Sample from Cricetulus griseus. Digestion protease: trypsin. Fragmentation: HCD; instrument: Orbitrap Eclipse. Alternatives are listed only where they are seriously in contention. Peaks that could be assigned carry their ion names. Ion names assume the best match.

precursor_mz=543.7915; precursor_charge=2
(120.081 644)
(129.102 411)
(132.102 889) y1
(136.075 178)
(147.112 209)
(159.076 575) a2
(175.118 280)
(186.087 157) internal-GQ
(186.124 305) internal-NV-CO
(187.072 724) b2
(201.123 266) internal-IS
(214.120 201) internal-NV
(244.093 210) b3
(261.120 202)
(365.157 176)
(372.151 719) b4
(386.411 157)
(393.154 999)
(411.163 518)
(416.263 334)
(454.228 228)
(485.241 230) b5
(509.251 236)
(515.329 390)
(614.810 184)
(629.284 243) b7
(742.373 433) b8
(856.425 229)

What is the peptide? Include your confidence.
* DAGQISGLNVL: 99%

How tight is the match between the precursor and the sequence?
Error in ppm: -3.0 (calculated m/z 543.7931).